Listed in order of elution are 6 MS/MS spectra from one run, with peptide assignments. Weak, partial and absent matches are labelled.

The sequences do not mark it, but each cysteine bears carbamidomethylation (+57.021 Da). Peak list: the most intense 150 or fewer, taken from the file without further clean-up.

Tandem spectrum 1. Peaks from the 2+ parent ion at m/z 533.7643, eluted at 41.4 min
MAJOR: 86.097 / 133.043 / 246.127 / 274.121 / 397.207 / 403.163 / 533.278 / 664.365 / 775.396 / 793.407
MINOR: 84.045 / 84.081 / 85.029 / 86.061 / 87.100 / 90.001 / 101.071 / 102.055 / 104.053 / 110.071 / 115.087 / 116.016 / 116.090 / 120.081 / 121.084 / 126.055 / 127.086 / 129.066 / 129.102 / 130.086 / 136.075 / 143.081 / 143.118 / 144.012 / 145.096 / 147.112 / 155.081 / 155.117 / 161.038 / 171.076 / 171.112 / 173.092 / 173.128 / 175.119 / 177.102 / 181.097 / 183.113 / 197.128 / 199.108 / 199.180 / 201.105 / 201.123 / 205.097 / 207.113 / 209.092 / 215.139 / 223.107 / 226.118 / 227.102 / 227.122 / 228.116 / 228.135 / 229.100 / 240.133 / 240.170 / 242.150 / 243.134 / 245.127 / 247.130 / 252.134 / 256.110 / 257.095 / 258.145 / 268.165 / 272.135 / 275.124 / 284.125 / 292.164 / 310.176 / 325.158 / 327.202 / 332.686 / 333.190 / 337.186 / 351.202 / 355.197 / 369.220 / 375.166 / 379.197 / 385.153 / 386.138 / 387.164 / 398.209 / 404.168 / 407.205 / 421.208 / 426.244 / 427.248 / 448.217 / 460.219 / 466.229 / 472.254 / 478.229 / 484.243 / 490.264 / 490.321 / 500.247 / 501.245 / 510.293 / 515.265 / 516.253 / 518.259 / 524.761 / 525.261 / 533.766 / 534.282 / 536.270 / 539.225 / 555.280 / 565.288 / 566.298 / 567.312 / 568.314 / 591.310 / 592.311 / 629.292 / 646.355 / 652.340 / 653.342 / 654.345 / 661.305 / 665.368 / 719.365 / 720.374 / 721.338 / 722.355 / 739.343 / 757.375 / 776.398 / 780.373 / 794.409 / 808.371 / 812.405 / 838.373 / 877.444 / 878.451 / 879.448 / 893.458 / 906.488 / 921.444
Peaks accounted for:
84.045: imm(E-H2O)
84.081: imm(K-NH3)
86.097: imm(L/I)
87.100: imm(L/I) isotope
102.055: imm(E)
127.086: int(PG-CO)
129.102: y1-H2O
130.086: y1-NH3
133.043: a1
136.075: imm(Y)
143.118: int(GI-CO)
147.112: y1
155.081: int(PG)
171.112: int(GI)
173.128: int(IS-CO)
183.113: int(IS-H2O)
199.108: int(EP-CO)
201.123: int(IS)
209.092: int(EP-H2O)
215.139: int(LE-CO)
227.102: int(EP)
240.133: int(GIS-H2O)
243.134: int(LE)
246.127: a2
247.130: a2 isotope
256.110: b2-H2O
258.145: int(GIS)
268.165: int(PGI)
274.121: b2
275.124: b2 isotope
284.125: int(EPG)
292.164: y2-H2O
310.176: y2
332.686: y6++
333.190: y6++ isotope
355.197: int(PGIS)
375.166: a3
379.197: y3-H2O
385.153: b3-H2O
397.207: y3
398.209: y3 isotope
403.163: b3
404.168: b3 isotope
421.208: int(GISY)
510.293: y4
518.259: int(PGISY)
524.761: prec-H2O++
525.261: prec-H2O++ isotope
533.766: prec++
539.225: b5-H2O
567.312: y5
568.314: y5 isotope
646.355: y6-H2O
664.365: y6
665.368: y6 isotope
739.343: b7-H2O
775.396: y7-H2O
776.398: y7-H2O isotope
793.407: y7
794.409: y7 isotope
906.488: y8
Rank 1: CLEPGISYK (high, 99%)
Modifications: only the fixed ones; Formula: C47H75N11O15S; Intensity explained: 70%

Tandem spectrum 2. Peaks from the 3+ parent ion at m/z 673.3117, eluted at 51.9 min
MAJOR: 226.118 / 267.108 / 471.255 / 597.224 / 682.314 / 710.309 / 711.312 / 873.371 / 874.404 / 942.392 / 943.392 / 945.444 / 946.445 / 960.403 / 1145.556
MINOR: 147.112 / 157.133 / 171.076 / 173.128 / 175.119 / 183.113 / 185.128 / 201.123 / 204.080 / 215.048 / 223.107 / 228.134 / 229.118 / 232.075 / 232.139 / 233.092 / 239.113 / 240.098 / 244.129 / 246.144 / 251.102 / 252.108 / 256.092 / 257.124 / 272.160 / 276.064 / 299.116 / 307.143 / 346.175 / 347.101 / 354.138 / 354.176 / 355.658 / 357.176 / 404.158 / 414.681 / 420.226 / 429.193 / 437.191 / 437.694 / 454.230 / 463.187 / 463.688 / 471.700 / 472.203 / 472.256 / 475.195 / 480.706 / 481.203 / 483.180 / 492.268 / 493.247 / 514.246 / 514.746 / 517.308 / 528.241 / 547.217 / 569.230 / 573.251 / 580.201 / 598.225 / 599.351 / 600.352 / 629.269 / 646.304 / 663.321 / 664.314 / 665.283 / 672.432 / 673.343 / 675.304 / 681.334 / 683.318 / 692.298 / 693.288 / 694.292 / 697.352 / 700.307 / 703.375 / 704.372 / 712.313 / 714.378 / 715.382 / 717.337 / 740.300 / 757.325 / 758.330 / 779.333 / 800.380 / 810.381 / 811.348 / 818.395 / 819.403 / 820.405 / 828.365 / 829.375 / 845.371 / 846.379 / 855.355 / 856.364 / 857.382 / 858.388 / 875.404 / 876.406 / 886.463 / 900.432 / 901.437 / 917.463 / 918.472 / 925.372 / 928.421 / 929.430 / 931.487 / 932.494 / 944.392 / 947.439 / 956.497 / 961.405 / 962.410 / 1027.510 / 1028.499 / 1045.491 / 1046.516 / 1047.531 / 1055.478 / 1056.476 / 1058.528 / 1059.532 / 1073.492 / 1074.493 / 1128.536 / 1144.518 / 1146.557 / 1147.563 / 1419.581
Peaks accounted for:
157.133: int(IA-CO)
173.128: int(SI-CO)
183.113: int(SI-H2O)
185.128: int(IA)
201.123: int(SI)
204.080: int(AC-CO)
223.107: int(YS-CO)
226.118: int(PQ)
228.134: y2-H2O
229.118: y2-NH3
232.075: int(AC)
233.092: b4-H2O++
239.113: a2
244.129: int(DK)
246.144: y2
251.102: int(YS)
257.124: int(QQ)
267.108: b2
272.160: int(SIA)
276.064: int(CD)
299.116: b5++
347.101: int(ACD)
354.138: b3
354.176: int(PQQ)
355.658: b6++
357.176: y3-NH3
404.158: int(CDK)
429.193: y7-NH3++
437.191: b7++
437.694: b7++ isotope
454.230: y4-NH3
471.255: y4
471.700: b8-H2O++
472.203: b8-H2O++ isotope
472.256: y4 isotope
475.195: int(ACDK)
480.706: b8++
481.203: b8++ isotope
483.180: b4
528.241: b9-H2O++
569.230: a5
580.201: b5-NH3
597.224: b5
598.225: b5 isotope
599.351: y5
600.352: y5 isotope
646.304: y11-NH3++
682.314: a6
683.318: a6 isotope
692.298: b6-H2O
693.288: b6-NH3
694.292: b6-NH3 isotope
697.352: y6-NH3
710.309: b6
711.312: b6 isotope
712.313: b6 2nd isotope
714.378: y6
715.382: y6 isotope
845.371: a7
846.379: a7 isotope
855.355: b7-H2O
857.382: y7-NH3
858.388: y7-NH3 isotope
873.371: b7
874.404: y7
875.404: y7 isotope
876.406: y7 2nd isotope
928.421: y8-NH3
929.430: y8-NH3 isotope
942.392: b8-H2O
943.392: b8-H2O isotope
944.392: b8-H2O 2nd isotope
945.444: y8
946.445: y8 isotope
960.403: b8
961.405: b8 isotope
962.410: b8 2nd isotope
1045.491: a9
1055.478: b9-H2O
1056.476: b9-H2O isotope
1058.528: y9
1059.532: y9 isotope
1073.492: b9
1074.493: b9 isotope
1128.536: y10-NH3
1144.518: b10
1145.556: y10
1146.557: y10 isotope
1147.563: y10 2nd isotope
1419.581: b12
Rank 1: HESENLYSIACDKPQQV (high, 99%)
Modifications: only the fixed ones; Formula: C85H132N24O31S; Intensity explained: 82%

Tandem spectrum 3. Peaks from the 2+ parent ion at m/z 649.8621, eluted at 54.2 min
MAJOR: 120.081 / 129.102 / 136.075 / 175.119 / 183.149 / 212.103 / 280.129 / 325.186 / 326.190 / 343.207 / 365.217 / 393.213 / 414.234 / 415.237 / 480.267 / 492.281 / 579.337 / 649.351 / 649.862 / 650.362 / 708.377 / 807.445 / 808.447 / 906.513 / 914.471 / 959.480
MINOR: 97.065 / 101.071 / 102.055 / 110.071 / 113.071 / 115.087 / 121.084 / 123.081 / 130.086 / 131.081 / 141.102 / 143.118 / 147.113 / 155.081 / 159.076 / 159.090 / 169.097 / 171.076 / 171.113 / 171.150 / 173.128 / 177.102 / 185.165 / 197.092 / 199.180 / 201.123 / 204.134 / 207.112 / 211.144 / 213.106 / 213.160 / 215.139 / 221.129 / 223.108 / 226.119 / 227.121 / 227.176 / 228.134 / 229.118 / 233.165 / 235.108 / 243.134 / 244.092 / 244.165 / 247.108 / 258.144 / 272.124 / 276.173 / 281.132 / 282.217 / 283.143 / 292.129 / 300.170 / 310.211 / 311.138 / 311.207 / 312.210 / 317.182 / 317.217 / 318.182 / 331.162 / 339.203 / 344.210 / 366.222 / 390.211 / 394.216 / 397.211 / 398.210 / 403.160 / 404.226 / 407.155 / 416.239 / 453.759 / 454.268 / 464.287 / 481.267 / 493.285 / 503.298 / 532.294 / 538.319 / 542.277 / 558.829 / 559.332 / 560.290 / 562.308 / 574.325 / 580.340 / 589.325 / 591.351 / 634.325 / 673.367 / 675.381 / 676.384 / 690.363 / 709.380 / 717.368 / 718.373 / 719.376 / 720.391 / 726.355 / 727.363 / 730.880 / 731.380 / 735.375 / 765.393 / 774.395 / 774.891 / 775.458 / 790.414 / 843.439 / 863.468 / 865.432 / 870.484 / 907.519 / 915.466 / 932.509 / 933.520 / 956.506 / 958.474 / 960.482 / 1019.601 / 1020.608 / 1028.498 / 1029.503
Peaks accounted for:
101.071: imm(Q)
102.055: imm(E)
110.071: imm(H)
141.102: int(AP-CO)
155.081: a2
169.097: int(AP)
175.119: y1
183.149: int(PL-CO)
185.165: int(LV-CO)
201.123: int(VE-CO)
211.144: int(PL)
213.160: int(LV)
229.118: int(VE)
280.129: b3
281.132: b3 isotope
310.211: int(PLV)
343.207: y3
344.210: y3 isotope
365.217: a4
366.222: a4 isotope
393.213: b4
394.216: b4 isotope
404.226: y7++
453.759: y8++
464.287: a5
480.267: y4
481.267: y4 isotope
492.281: b5
493.285: b5 isotope
538.319: int(PLVVE)
558.829: y10++
559.332: y10++ isotope
562.308: y5-NH3
574.325: b6-NH3
579.337: y5
580.340: y5 isotope
591.351: b6
649.862: prec++
650.362: prec++ isotope
690.363: y6-H2O
708.377: y6
709.380: y6 isotope
720.391: b7
790.414: y7-NH3
807.445: y7
808.447: y7 isotope
906.513: y8
907.519: y8 isotope
1019.601: y9
1020.608: y9 isotope
Rank 1: [-17.0265]-QAPLVVEVHPAR (high, 99%)
Modifications: cyclisation to pyroglutamate on the N-terminus; Formula: C59H95N17O16; Intensity explained: 52%

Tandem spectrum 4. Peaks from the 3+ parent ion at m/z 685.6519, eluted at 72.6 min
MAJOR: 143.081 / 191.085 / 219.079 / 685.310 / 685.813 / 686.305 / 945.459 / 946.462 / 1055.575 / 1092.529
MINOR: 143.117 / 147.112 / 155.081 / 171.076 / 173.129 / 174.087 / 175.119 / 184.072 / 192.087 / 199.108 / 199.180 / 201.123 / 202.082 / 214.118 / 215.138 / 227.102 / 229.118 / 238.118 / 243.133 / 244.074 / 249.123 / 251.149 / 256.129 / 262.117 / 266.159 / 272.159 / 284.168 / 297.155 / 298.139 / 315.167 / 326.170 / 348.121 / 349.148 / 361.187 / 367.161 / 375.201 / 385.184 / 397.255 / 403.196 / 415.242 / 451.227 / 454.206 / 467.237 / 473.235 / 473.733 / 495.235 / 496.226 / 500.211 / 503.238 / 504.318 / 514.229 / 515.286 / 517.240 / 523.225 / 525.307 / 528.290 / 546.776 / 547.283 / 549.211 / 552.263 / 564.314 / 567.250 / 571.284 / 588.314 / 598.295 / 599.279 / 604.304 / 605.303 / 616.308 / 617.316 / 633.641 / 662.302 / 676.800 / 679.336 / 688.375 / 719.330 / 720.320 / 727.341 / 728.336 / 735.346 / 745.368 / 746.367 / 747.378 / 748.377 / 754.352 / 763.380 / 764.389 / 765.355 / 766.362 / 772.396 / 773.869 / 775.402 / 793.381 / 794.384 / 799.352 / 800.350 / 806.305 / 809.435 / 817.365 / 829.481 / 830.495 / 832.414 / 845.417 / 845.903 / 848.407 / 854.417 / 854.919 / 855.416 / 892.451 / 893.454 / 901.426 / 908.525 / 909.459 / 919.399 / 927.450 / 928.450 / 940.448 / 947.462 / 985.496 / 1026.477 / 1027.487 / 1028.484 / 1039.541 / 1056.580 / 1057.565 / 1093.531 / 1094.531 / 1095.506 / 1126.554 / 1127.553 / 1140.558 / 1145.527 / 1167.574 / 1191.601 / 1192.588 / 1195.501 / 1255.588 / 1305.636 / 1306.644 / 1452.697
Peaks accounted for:
147.112: y1
191.085: a2
192.087: a2 isotope
219.079: b2
238.118: int(PGT-H2O)
256.129: int(PGT)
266.159: y2-H2O
284.168: y2
348.121: b3
361.187: int(FNV)
397.255: y3
403.196: int(PGTF)
473.235: y7++
473.733: y7++ isotope
517.240: int(PGTFN)
525.307: y4
549.211: int(PCYQ)
616.308: int(PGTFNV)
617.316: int(PGTFNV) isotope
688.375: y5
799.352: int(PCYQLH)
800.350: int(PCYQLH) isotope
845.417: y14-H2O++
845.903: y14-NH3++
848.407: y6
854.417: y14++
854.919: y14++ isotope
855.416: y14++ 2nd isotope
945.459: y7
946.462: y7 isotope
947.462: y7 2nd isotope
1092.529: y8
1093.531: y8 isotope
1094.531: y8 2nd isotope
1191.601: y9
1305.636: y10
1306.644: y10 isotope
1452.697: y11
Rank 1: SMEPGTFNVFPCYQLHK (high, 99%)
Modifications: only the fixed ones; Formula: C93H135N23O26S2; Intensity explained: 33%

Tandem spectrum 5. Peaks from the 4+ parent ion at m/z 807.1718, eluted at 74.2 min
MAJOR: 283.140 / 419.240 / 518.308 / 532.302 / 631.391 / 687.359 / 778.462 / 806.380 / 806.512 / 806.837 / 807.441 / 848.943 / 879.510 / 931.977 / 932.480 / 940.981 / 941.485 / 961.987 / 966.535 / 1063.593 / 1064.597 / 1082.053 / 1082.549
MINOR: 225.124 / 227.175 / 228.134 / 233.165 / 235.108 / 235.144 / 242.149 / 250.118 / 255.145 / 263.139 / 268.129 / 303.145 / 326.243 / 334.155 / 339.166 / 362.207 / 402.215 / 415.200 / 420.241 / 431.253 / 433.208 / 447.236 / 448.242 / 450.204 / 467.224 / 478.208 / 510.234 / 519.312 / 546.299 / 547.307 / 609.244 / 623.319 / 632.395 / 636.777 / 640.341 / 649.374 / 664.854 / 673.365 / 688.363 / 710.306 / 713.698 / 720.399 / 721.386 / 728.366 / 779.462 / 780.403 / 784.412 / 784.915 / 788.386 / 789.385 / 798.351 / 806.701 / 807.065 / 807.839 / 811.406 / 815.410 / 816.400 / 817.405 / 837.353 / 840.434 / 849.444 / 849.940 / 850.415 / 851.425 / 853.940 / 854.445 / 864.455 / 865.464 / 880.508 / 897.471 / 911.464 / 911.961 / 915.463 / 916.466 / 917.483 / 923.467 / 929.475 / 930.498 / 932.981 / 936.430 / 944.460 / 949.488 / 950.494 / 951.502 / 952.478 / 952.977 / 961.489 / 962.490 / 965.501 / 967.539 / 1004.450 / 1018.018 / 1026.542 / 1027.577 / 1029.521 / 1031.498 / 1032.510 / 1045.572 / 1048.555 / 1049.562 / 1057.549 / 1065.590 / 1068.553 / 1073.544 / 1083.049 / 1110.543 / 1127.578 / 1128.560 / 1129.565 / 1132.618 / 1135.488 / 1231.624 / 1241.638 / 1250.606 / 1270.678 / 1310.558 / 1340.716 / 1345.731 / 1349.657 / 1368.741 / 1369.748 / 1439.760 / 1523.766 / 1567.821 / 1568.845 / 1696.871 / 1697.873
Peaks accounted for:
225.124: b2-NH3
227.175: int(II)
228.134: int(NI)
242.149: b2
283.140: int(PGQ)
339.166: int(PSPG)
362.207: int(TFI)
402.215: y3-NH3
419.240: y3
420.241: y3 isotope
431.253: y7-H2O++
433.208: int(PSTF)
467.224: int(PSPGQ)
510.234: b5-NH3
518.308: y4
519.312: y4 isotope
532.302: y9++
623.319: b6-NH3
631.391: y5
632.395: y5 isotope
640.341: b6
664.854: y12-NH3++
673.365: y12++
720.399: b13++
778.462: y6
779.462: y6 isotope
784.412: b14++
784.915: b14++ isotope
840.434: b15-NH3++
848.943: b15++
849.444: b15++ isotope
849.940: b15++ 2nd isotope
879.510: y7
880.508: y7 isotope
897.471: b16++
929.475: y17++
931.977: b17-H2O++
932.480: b17-H2O++ isotope
932.981: b17-H2O++ 2nd isotope
940.981: b17++
941.485: b17++ isotope
966.535: y8
967.539: y8 isotope
1018.018: b19++
1045.572: y9-H2O
1063.593: y9
1064.597: y9 isotope
1073.544: b20-NH3++
1082.053: b20++
1082.549: b20++ isotope
1083.049: b20++ 2nd isotope
1132.618: b10
1231.624: y11-NH3
1345.731: y12
1368.741: b12
1369.748: b12 isotope
1439.760: b13
1567.821: b14
1696.871: b15
1697.873: b15 isotope
Rank 1: LQGNNIILEHHVAQEPSPGQPSTFIVPFR (high, 99%)
Modifications: none; Formula: C146H225N41O42; Intensity explained: 50%

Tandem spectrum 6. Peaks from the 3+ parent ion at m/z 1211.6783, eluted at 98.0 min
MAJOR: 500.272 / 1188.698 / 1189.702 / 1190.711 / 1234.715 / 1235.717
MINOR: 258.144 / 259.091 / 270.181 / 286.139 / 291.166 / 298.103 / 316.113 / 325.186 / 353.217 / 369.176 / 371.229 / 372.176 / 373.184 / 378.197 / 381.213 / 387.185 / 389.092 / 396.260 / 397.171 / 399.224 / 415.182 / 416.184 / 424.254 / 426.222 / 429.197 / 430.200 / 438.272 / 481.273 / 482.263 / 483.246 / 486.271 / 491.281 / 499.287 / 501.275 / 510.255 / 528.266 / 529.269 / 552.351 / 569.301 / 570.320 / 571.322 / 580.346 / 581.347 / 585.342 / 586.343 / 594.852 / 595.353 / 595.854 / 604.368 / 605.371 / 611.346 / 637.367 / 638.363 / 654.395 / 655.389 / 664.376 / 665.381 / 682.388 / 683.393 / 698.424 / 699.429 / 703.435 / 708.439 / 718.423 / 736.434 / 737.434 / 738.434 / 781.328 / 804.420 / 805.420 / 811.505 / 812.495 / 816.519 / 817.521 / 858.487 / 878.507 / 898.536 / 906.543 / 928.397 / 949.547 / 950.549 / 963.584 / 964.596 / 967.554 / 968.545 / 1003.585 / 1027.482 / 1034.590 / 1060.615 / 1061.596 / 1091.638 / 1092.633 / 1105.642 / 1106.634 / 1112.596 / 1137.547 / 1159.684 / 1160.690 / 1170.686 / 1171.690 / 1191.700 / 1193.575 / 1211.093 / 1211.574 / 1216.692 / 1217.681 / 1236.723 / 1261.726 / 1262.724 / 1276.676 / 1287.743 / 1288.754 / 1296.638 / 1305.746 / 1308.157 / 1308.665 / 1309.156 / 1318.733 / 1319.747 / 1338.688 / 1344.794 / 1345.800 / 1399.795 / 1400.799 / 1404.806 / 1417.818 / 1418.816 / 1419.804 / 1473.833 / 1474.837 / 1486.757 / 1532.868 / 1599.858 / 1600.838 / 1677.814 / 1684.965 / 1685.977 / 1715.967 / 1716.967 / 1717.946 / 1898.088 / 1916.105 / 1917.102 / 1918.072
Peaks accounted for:
258.144: int(LGS)
286.139: int(EGV)
291.166: y3
298.103: int(EEG-H2O)
316.113: int(EEG)
325.186: int(VPQ)
372.176: int(IEE)
378.197: y4
415.182: int(EEGV)
416.184: int(EEGV) isotope
429.197: int(IEEG)
430.200: int(IEEG) isotope
486.271: int(PQFL)
491.281: y5
585.342: int(PQFLV)
586.343: int(PQFLV) isotope
594.852: y11++
595.353: y11++ isotope
595.854: y11++ 2nd isotope
604.368: y6
605.371: y6 isotope
664.376: y13-NH3++
698.424: int(PQFLVL)
699.429: int(PQFLVL) isotope
703.435: y7
816.519: y8
817.521: y8 isotope
858.487: y16++
963.584: y9
964.596: y9 isotope
1091.638: y10
1092.633: y10 isotope
1170.686: y11-H2O
1171.690: y11-H2O isotope
1188.698: y11
1189.702: y11 isotope
1190.711: y11 2nd isotope
1191.700: y22++
1287.743: y12
1288.754: y12 isotope
1344.794: y13
1345.800: y13 isotope
1473.833: y14
1474.837: y14 isotope
1715.967: y16
1716.967: y16 isotope
Rank 1: LEYVSRNIFKRPLGSRIEEGVPQFLVLISSGK picked at isotope +1 (medium, 75%); alternatively LEYVSRN[+0.9840]IFKRPLGSRIEEGVPQFLVLISSGK (very low, 10%)

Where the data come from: The sample originates from Homo sapiens. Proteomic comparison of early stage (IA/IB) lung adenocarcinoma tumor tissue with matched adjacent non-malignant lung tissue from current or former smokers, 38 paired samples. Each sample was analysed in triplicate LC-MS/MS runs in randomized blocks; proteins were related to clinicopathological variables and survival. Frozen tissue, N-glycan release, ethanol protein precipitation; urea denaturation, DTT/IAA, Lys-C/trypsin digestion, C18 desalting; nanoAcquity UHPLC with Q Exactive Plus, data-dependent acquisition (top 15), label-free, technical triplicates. Sample conditions: material: lung tissue; clinical group: lung adenocarcinoma tumor; method: nanoLC-MS/MS, Q Exactive Plus, data-dependent, label-free. Fragmented by HCD.